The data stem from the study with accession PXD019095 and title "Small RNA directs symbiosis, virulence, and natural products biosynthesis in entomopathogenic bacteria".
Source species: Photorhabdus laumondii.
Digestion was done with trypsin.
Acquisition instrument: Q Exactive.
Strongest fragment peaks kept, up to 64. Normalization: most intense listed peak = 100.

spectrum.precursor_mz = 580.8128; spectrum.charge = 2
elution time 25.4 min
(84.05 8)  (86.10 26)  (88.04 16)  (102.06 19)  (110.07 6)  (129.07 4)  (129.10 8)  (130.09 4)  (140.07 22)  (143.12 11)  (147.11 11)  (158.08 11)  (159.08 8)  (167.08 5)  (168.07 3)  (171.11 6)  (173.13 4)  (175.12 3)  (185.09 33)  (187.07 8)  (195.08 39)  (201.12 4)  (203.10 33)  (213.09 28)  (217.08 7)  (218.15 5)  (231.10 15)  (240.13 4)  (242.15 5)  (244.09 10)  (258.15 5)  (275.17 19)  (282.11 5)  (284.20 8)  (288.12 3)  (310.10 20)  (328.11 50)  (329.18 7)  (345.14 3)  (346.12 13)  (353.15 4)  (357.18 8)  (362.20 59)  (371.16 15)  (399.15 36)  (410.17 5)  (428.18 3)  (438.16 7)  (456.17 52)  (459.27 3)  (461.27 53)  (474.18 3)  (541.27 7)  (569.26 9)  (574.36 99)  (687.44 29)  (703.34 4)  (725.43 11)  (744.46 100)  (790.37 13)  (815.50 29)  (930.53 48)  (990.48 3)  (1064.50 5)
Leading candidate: ETDAGIIVSGAK [near certain]
PTMs: none
Elemental formula: C49H85N13O19
Calculated mass: 1159.6085 Da
Precursor error: +2.2 ppm
Intensity explained: 78%
Bonds covered: 10 of 11
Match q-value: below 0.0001
Protein match: 4-hydroxyphenylacetate 3-monooxygenase, oxygenase component (hpaB, A0A6L9JNE8)
Residues: 181-192
Species: Photorhabdus laumondii
Measured neutral mass: 1159.611 Da
Ion assignments:
mz,ion
744.46,y8
574.36,y6
362.20,y4
461.27,y5
456.17,b5-H2O
328.11,b3-H2O
930.53,y10
399.15,b4-H2O
203.10,a2
815.50,y9
687.44,y7
213.09,b2-H2O
86.10,imm(L/I)
275.17,y3
102.06,a1
88.04,imm(D)
231.10,b2
346.12,b3
147.11,y1
143.12,internal GI-CO
244.09,internal DAG
569.26,b6-H2O
159.08,internal DA-CO
187.07,internal DA
129.10,y1-H2O
284.20,internal GII
357.18,internal DAGI
84.05,imm(E-H2O)
217.08,internal TD
171.11,internal GI
218.15,y2
258.15,y3-NH3
242.15,internal AGI
201.12,y2-NH3
130.09,y1-NH3
129.07,internal AG
474.18,b5
288.12,internal TDA
345.14,internal TDAG